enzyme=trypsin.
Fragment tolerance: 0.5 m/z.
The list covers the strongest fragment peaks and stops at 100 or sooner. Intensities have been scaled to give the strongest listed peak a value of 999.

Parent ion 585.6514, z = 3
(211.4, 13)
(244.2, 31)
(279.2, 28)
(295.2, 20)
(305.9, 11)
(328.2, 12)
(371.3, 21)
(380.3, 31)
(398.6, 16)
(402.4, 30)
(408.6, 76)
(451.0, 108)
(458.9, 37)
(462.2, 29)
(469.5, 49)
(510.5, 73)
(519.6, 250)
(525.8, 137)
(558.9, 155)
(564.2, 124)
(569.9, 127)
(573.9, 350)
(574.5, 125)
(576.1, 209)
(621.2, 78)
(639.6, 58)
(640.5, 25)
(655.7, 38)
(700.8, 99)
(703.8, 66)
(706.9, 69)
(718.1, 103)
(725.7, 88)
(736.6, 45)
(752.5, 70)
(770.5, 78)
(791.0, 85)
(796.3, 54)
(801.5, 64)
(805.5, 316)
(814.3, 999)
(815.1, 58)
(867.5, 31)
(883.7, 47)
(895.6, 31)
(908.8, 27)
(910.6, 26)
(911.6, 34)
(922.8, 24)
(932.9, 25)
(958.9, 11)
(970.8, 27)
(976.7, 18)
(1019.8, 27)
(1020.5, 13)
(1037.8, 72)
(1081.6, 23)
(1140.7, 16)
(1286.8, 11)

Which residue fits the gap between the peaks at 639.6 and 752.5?
Between the peaks lies a gap of 112.9, matching leucine or isoleucine (L/I), for which the residue mass is 113.1.

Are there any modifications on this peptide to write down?
No, none to report.

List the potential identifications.
KSSSEAKPTSLGLAGGHK, probability 99%

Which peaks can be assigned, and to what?
814.3: y17(2+) | 519.6: y11(2+) | 558.9: b11(2+) | 574.5: y12-H2O(2+) | 718.1: y15-H2O(2+) | 770.5: y16(2+) | 408.6: b8(2+) | 510.5: y11-H2O(2+) | 1037.8: y11 | 752.5: y8 | 639.6: y7 | 469.5: y5 | 736.6: b16(2+) | 458.9: b9(2+) | 380.3: y4-H2O | 1019.8: y11-H2O | 640.5: y7 13C | 1286.8: b13

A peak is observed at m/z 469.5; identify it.
At m/z 469.5 the ion is y5, which denotes the last 5 residues (AGGHK), charge 1+.